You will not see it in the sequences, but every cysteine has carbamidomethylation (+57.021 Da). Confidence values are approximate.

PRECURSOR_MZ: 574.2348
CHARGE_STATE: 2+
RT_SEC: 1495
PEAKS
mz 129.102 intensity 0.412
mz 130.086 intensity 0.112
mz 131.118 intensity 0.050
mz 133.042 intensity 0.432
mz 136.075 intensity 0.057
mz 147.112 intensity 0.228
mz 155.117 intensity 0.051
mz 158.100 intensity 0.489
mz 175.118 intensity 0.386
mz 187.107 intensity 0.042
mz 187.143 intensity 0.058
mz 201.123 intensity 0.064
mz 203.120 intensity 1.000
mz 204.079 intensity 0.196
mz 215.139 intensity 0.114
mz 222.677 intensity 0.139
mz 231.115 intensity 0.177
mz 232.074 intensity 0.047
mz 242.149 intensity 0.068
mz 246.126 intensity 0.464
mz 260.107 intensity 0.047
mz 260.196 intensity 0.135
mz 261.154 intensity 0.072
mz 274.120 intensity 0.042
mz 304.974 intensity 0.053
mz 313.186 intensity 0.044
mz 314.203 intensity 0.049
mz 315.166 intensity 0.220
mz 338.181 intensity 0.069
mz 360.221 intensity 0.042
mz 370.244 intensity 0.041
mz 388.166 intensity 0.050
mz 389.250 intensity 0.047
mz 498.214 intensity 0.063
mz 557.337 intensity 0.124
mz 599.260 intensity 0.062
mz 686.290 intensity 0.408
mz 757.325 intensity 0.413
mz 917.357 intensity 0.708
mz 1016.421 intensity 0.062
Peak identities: 175.12 y1 +R | 338.18 y2 +Y | 498.21 y3 +C | 599.26 y4 +T | 686.29 y5 +S | 757.33 y6 +A | 917.36 y7 +C | 1016.42 y8 +V | 231.12 b2 +MV | 203.12 a2 | 204.08 int(CA-CO) | 232.07 int(CA) | 260.11 int(VC) | 133.04 immonium C(cam) | 136.08 immonium Y
Suggested sequence: MVCASTCYR, high, 99%
Modifications: only the fixed ones
Formula: C45H74N14O15S3
Calculated mass: 1146.4620 Da
From protein: Serine--tRNA ligase, mitochondrial (Sars2, Q9JJL8)
Observed mass: 1146.455 Da
Stretches of unproven order: none

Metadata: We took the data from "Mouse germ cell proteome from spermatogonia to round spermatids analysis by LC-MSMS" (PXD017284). The biological source of the sample is Mus musculus. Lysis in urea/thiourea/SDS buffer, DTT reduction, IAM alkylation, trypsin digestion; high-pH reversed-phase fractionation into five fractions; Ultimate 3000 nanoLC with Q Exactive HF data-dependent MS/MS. Experimental condition: material: male germ cells; fraction: fraction 3. Peptides were generated by digestion with trypsin. Note that the data were acquired on Q Exactive HF with HCD fragmentation.